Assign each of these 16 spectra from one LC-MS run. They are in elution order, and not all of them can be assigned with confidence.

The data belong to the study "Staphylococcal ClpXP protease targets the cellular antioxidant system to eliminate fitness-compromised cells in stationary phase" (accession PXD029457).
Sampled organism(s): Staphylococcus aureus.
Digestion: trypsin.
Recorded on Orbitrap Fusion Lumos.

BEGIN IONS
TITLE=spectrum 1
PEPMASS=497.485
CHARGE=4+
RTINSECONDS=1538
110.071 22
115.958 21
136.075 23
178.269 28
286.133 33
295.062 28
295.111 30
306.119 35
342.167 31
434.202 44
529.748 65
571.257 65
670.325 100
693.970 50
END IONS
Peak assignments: y6 (670.325); y10(2+) (529.748); y5 (571.257); y4 (434.202); b3-H2O (306.119); y5(2+) (286.133); b6-H2O(2+) (342.167); Y immonium (136.075); H immonium (110.071)
Leading candidate: EGHIYTEVSDSVVHGSDR
How sure: 60%
Other possibilities: none close

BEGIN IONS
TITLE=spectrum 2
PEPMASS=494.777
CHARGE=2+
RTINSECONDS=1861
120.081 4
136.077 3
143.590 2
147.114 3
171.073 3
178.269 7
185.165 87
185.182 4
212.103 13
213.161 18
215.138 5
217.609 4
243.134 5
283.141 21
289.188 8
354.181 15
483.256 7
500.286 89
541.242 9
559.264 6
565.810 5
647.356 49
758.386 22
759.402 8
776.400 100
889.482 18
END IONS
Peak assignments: y7 (776.400); y5 (500.286); a2 (185.165); y6 (647.356); y7-H2O (758.386); internal-PNA (283.141); b2 (213.161); y8 (889.482); internal-PNAA (354.181); internal-PN (212.103); y3 (289.188); y5-NH3 (483.256); internal-IE-CO (215.138); internal-IE (243.134); F immonium (120.081); y1 (147.114)
Leading candidate: VIEFPNAAK
How sure: 99%
Other possibilities: none close
Modified residues: none
Order not fixed by the main ion series: P5-N6

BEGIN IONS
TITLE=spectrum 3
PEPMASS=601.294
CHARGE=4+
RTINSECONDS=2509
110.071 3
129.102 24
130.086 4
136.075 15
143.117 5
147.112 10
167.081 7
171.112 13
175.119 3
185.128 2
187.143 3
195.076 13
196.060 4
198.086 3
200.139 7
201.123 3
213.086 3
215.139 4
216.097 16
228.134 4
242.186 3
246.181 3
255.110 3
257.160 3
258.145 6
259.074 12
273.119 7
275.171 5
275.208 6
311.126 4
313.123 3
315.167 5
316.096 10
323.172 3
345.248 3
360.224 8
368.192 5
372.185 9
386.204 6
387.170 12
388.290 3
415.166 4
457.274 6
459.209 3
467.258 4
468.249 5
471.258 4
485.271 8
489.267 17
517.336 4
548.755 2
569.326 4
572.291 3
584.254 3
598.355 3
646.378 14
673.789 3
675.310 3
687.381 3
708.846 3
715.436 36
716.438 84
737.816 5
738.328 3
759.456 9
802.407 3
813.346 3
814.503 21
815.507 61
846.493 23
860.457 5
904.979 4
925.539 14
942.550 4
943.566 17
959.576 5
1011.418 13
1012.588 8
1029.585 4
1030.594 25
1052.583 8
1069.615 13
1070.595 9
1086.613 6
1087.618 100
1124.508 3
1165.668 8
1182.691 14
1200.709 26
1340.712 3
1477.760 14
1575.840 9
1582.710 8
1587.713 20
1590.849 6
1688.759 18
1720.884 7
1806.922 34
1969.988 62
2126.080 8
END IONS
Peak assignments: y16 (1969.988); y15 (1806.922); y1-H2O (129.102); y7 (846.493); Y immonium (136.075); y12 (1477.760); y5 (646.378); b2-H2O (259.074); y1 (147.112); b3-H2O (316.096); y6 (759.456); y18 (2126.080); y2 (275.208); y13 (1590.849); y8 (959.576); y14(2+) (860.457); y1-NH3 (130.086); b4-H2O (415.166); y4 (517.336); y8-NH3 (942.550); y11 (1340.712); internal-SIEE (459.209); y3 (388.290); b2-CH4SO (213.086); b14-H2O(2+) (813.346); H immonium (110.071)
Leading candidate: EM[Oxidation]GVYSELHDHEISIEEIKK
How sure: 99%
Other possibilities: none close
Modified residues: oxidation on M2
Order not fixed by the main ion series: E1-M2, G3-V4, D10-E12

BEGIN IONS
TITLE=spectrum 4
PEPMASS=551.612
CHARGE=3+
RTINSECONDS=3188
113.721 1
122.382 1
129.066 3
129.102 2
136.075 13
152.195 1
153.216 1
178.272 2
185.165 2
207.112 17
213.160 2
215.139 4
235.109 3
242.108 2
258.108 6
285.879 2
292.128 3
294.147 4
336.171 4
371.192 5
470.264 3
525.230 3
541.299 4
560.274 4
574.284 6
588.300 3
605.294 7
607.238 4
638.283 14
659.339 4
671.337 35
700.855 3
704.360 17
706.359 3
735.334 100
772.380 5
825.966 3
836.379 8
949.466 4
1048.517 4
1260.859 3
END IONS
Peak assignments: y7 (735.334); y7-CH4SO (671.337); a2 (207.112); b7 (704.360); y6 (638.283); Y immonium (136.075); y8 (836.379); b6 (605.294); y6-CH4SO (574.284); internal-GAE (258.108); internal-GAEL (371.192); y8-CH4SO (772.380); y9 (949.466); y10 (1048.517); y2 (294.147); internal-LT (215.139); b2 (235.109); b3 (292.128); y14-H2O(2+) (700.855); internal-GA (129.066); internal-LV-CO (185.165); y1-H2O (129.102); internal-LV (213.160)
Leading candidate: AYGAELVLTPGSEAM[Oxidation]K
How sure: 99%
Other possibilities: none close
Modified residues: oxidation on M15
Order not fixed by the main ion series: A1-Y2, A4-L6, G11-A14, M15-K16

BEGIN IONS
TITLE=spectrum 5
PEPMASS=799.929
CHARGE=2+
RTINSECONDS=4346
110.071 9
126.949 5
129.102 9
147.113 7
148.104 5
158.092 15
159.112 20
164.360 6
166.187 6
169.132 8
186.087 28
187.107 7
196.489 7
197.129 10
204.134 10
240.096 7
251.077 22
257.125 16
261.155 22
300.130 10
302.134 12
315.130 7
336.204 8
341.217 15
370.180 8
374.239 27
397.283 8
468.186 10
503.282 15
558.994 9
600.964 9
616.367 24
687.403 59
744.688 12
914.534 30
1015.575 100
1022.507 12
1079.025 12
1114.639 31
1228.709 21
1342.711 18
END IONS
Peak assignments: y10 (1015.575); y7 (687.403); y11 (1114.639); y9 (914.534); b2 (186.087); y4 (374.239); y6 (616.367); y3 (261.155); y13 (1342.711); b3 (257.125); y5 (503.282); a2 (158.092); b5-NH3 (468.186); y2 (204.134); internal-ANN (300.130); y1-H2O (129.102); b3-NH3 (240.096); y1 (147.113); y2-NH3 (187.107)
Leading candidate: NAANNVTNIALELGGK
How sure: 99%
Other possibilities: none close
Modified residues: none
Order not fixed by the main ion series: N1-A2, N8-I9

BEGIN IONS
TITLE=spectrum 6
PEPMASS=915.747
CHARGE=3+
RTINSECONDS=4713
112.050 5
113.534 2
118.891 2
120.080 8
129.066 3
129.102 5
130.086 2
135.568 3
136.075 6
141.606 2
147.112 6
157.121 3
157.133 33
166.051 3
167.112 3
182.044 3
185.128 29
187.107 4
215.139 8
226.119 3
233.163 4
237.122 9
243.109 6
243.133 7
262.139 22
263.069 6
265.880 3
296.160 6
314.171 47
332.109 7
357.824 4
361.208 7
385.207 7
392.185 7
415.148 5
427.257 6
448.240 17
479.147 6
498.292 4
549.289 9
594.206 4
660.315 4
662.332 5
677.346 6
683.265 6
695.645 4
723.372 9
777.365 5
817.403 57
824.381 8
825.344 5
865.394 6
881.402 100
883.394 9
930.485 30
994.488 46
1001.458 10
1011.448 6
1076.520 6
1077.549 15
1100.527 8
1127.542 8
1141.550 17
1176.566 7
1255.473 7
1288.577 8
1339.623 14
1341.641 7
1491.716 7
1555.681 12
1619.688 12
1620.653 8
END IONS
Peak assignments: y8 (881.402); y8-CH4SO (817.403); b3 (314.171); y9 (994.488); a2 (157.133); y9-CH4SO (930.485); b2 (185.128); y2 (262.139); y10 (1141.550); y4 (448.240); y10-CH4SO (1077.549); y12-CH4SO (1339.623); y14 (1619.688); y5 (549.289); b8-NH3 (723.372); F immonium (120.080); y11 (1288.577); internal-IE-CO (215.139); y7 (824.381); y3 (361.208); internal-IE (243.133); internal-SED (332.109); y6 (677.346); internal-DM[Oxidation] (263.069); internal-SEDM[Oxidation] (479.147); b4 (427.257); b3-H2O (296.160); internal-AGN (243.109); y1 (147.112); y1-H2O (129.102); y6-NH3 (660.315); b5 (498.292); internal-VS (187.107); internal-AG (129.066); y1-NH3 (130.086)
Leading candidate: AIEIAGNAGDDVSEDM[Oxidation]FIGM[Oxidation]QTSVDK
How sure: 99%
Other possibilities: none close
Modified residues: oxidation on M16 and oxidation on M20
Order not fixed by the main ion series: A1-I2, G6-V12, S13-D15

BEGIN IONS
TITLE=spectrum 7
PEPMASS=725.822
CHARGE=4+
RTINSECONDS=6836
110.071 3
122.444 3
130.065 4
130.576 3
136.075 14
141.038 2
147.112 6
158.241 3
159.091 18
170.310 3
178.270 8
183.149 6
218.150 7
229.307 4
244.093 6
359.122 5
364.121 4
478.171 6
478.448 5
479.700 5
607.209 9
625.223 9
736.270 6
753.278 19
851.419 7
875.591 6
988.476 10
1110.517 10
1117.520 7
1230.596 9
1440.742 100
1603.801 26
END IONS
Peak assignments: y12 (1440.742); y13 (1603.801); b6 (753.278); W immonium (159.091); Y immonium (136.075); y8 (988.476); b5-H2O (607.209); y10 (1230.596); b5 (625.223); y7 (851.419); y9 (1117.520); y2 (218.150); internal-NE (244.093); b4-H2O (478.171); y1 (147.112); internal-DNE (359.122); b3-H2O (364.121); H immonium (110.071)
Leading candidate: EHDNEQWDDQYPLLEHFEEDIAK
How sure: 90%
Other possibilities: none close
Modified residues: none
Order not fixed by the main ion series: E1-E5, W7-Q10, P12-L13, F17-I21

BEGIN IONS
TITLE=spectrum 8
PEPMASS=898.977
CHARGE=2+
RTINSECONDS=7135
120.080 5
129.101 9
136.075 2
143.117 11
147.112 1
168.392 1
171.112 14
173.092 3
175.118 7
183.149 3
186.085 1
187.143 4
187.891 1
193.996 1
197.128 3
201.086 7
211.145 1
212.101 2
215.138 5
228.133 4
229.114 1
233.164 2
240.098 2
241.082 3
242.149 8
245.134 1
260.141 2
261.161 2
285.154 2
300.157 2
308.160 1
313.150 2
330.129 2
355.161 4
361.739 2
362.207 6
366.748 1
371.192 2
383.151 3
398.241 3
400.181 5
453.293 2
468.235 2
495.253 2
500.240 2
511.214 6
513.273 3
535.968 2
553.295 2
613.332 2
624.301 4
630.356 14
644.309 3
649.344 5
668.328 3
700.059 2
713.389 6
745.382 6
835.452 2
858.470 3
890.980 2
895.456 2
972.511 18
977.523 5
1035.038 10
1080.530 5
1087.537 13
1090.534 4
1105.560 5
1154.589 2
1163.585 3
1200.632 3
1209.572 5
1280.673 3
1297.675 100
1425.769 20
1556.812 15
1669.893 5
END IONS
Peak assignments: y1-H2O (129.101); b3 (362.207); y11 (1209.572); F immonium (120.080); y10 (1080.530); b2 (215.138); a2 (187.143); y6 (668.328); b2-H2O (197.128); y8 (895.456); y5 (553.295); y1 (147.112)
Leading candidate: TLFLLEANNLDFASTK
How sure: 90%
Other possibilities: none close
Modified residues: none
Order not fixed by the main ion series: T1-L2, A7-N8, N9-L10, F12-T15

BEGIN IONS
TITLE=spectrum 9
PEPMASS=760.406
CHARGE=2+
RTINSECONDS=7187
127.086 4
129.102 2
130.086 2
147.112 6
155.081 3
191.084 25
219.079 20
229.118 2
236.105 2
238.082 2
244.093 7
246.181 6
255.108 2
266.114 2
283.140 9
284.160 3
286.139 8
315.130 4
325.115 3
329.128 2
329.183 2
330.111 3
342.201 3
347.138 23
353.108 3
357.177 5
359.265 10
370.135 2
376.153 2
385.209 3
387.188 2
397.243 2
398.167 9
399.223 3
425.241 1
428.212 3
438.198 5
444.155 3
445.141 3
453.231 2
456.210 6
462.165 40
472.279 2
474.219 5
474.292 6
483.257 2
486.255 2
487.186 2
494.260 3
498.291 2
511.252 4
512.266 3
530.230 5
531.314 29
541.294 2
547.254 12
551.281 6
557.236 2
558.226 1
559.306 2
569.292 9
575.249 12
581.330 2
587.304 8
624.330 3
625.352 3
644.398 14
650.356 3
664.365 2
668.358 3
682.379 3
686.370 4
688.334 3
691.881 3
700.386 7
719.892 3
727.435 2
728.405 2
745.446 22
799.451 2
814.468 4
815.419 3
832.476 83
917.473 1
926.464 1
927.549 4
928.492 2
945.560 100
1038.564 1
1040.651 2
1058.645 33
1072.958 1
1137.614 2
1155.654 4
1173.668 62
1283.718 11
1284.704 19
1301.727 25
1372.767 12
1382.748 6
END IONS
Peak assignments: y9 (945.560); y8 (832.476); y11 (1173.668); b4 (462.165); y10 (1058.645); y5 (531.314); y12 (1301.727); a2 (191.084); b3 (347.138); y7 (745.446); b2 (219.079); y12-NH3 (1284.704); y6 (644.398); b5 (575.249); y13 (1372.767); a5 (547.254); y12-H2O (1283.718); y3 (359.265); b4-CH4SO (398.167); b3-CH4SO (283.140); internal-IGD (286.139); internal-QD (244.093); y1 (147.112); y2 (246.181); y4 (474.292); internal-QDI (357.177); y11-H2O (1155.654); y9-H2O (927.549); b5-CH4SO (511.252); y8-H2O (814.468); internal-AQD (315.130); b4-NH3 (445.141); b2-CH4SO (155.081); internal-GDLV (385.209); b3-NH3 (330.111); internal-IGDL (399.223); b6 (688.334); internal-AQDI (428.212); b4-H2O (444.155); b6-CH4SO (624.330); internal-DII (342.201); internal-TIGD (387.188); y7-H2O (727.435); y1-NH3 (130.086); b5-H2O (557.236); internal-DI (229.118); y1-H2O (129.102); b3-H2O (329.128); prec-CH4SO(2+) (728.405); b5-NH3 (558.226)
Leading candidate: M[Oxidation]AQDIISTIGDLVK
How sure: 99%
Other possibilities: none close
Modified residues: oxidation on M1
Order not fixed by the main ion series: none

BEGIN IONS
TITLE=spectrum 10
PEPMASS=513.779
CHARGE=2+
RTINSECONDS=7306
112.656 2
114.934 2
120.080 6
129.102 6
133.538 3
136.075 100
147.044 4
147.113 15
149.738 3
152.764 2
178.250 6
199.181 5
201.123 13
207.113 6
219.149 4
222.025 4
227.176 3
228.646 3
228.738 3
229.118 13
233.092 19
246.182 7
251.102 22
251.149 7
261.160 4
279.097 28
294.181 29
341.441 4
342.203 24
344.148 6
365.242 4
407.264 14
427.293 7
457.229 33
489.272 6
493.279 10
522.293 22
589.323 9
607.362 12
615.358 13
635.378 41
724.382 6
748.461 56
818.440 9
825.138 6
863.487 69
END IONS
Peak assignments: Y immonium (136.075); y7 (863.487); y6 (748.461); y5 (635.378); internal-DLLD (457.229); y2 (294.181); b2 (279.097); internal-DLL (342.203); a2 (251.102); y4 (522.293); y1 (147.113); y3 (407.264); internal-DL (229.118); internal-DL-CO (201.123); y1-H2O (129.102); F immonium (120.080); internal-LDIF (489.272); internal-LL-CO (199.181); internal-IF (261.160); internal-LL (227.176)
Leading candidate: YDLLDIFK
How sure: 99%
Other possibilities: none close
Modified residues: none
Order not fixed by the main ion series: none

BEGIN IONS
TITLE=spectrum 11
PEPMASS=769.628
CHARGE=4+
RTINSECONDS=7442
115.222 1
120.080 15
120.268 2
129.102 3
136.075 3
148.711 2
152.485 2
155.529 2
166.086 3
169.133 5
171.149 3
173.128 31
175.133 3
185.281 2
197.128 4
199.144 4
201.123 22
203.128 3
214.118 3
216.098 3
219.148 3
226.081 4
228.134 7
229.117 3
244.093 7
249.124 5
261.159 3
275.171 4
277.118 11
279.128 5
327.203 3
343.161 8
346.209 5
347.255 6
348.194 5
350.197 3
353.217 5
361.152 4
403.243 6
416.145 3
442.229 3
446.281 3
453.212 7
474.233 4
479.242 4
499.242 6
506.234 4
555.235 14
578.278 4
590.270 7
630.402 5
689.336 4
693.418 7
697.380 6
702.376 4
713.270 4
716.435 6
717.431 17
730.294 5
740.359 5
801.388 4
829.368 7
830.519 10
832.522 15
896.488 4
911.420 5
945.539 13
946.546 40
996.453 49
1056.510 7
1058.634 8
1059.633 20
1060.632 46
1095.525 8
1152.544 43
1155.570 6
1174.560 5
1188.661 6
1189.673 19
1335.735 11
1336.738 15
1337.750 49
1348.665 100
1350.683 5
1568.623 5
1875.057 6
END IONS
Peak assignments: y12 (1348.665); y8 (996.453); y10 (1152.544); internal-VEN (343.161); y9 (1095.525); internal-IGG (228.134); b11 (1056.510); b9 (829.368); b2 (244.093); y3 (453.212); y4 (590.270); b12 (1155.570); y13(2+) (740.359); internal-PVGV (353.217); b8 (730.294); y5 (689.336); b8-NH3 (713.270); b2-H2O (226.081); a2 (216.098); b4 (416.145); internal-GGV (214.118); internal-VVEN (442.229); internal-VVQ (327.203); Y immonium (136.075)
Leading candidate: NEGDSIGGVVQVVVENMPVGVGSYVHYDR
How sure: 99%
Other possibilities: none close
Modified residues: none
Order not fixed by the main ion series: N1-E2, G3-D4, S5-G8, V10-Q11, V13-N16, P18-V19, G22-Y24, Y27-R29

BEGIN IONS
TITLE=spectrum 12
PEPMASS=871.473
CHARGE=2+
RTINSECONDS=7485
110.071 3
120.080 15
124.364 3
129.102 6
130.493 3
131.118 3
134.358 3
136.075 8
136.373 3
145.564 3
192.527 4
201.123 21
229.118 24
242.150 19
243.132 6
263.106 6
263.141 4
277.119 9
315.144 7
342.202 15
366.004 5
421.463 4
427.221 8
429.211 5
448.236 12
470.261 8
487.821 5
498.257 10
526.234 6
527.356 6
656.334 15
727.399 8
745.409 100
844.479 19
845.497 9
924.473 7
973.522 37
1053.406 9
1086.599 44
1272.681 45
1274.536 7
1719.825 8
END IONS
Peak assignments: y7 (745.409); y11 (1272.681); y10 (1086.599); y9 (973.522); b2 (229.118); a2 (201.123); y8 (844.479); internal-IQ (242.150); b5 (656.334); b3 (342.202); y4 (448.236); internal-PSIEA (498.257); b4 (470.261); internal-PSIE (427.221); y7-H2O (727.399); internal-QW (315.144); y1-H2O (129.102); internal-IE (243.132); internal-WIE (429.211)
Leading candidate: DIIQWIEVPSIEATK
How sure: 99%
Other possibilities: none close
Modified residues: none
Order not fixed by the main ion series: D1-I2, P9-I11, E12-K15

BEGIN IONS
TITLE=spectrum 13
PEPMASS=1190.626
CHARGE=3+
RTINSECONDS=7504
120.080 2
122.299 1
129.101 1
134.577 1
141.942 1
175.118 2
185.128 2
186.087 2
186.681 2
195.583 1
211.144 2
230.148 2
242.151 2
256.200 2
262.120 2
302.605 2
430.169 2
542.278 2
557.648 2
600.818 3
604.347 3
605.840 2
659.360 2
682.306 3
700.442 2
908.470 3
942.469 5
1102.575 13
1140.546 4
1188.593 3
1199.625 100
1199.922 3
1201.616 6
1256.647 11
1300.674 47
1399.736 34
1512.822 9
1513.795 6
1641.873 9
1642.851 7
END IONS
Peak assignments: y11 (1199.625); y12 (1300.674); y13 (1399.736); y10 (1102.575); y15 (1641.873); y14 (1512.822); b17(2+) (908.470); y6 (700.442); b5-H2O (542.278); y1 (175.118); b6 (659.360); b4-NH3 (430.169); b2 (262.120); internal-AL (185.128); internal-QL (242.151); F immonium (120.080); internal-GQ (186.087); internal-PL (211.144); internal-TK (230.148)
Leading candidate: FNGQLVDLTKPLETDGSIEIVTPGSEEALEVLR
How sure: 90%
Other possibilities: none close
Modified residues: none
Order not fixed by the main ion series: F1-N2, G3-V6, D7-S17, G24-E27, A28-L32

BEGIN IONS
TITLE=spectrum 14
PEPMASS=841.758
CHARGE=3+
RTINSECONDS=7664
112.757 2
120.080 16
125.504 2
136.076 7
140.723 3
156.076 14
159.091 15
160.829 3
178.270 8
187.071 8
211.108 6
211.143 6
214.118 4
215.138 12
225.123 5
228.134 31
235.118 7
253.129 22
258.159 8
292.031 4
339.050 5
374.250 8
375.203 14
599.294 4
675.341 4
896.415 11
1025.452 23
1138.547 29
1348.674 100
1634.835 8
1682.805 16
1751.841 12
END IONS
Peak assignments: y11 (1348.674); b2 (228.134); y9 (1138.547); y8 (1025.452); F immonium (120.080); W immonium (159.091); b3 (375.203); y7 (896.415); internal-DA (187.071); y3 (374.250); Y immonium (136.076); internal-PL (211.143); b2-NH3 (211.108)
Leading candidate: LNFLWVTDWPLLEYDEDAKR
How sure: 90%
Other possibilities: none close
Modified residues: none
Order not fixed by the main ion series: L1-N2, L4-W9, P10-L11, Y14-D17, A18-R20

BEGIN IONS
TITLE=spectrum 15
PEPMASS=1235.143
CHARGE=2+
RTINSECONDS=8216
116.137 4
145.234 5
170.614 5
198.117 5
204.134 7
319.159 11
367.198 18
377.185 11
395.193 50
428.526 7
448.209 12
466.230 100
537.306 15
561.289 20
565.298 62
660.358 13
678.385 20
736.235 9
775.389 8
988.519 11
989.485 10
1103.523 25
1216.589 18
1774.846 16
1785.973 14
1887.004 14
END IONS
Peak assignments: b5-NH3 (466.230); b6-NH3 (565.298); b4-NH3 (395.193); y10 (1103.523); b7-NH3 (678.385); y5 (561.289); y11 (1216.589); y17 (1774.846); y6 (660.358); y4 (448.209); y3 (319.159); y7 (775.389); y2 (204.134)
Leading candidate: QPSVAVIATGSELLDVNDVLEDGK
How sure: 90%
Other possibilities: none close
Modified residues: none
Order not fixed by the main ion series: Q1-I7, A8-L13, D15-N17, G23-K24

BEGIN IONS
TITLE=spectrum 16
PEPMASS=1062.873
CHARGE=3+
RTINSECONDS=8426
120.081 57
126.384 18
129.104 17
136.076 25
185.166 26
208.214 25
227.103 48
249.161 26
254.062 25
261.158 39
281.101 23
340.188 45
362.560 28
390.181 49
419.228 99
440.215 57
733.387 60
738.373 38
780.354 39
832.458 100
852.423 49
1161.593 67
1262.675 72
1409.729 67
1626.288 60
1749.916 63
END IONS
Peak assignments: y8 (832.458); y4 (419.228); y12 (1262.675); y13 (1409.729); y11 (1161.593); y7 (733.387); F immonium (120.081); internal-PIND (440.215); b7 (852.423); internal-PE (227.103); internal-PEL (340.188); y2 (261.158); b6 (738.373); Y immonium (136.076); y1-H2O (129.104)
Leading candidate: FSNYLLNPINDFPELFTDTLVNSISANK
How sure: 90%
Other possibilities: none close
Modified residues: none
Order not fixed by the main ion series: F1-L6, P8-L15, D18-L20, N22-I24, S25-A26, N27-K28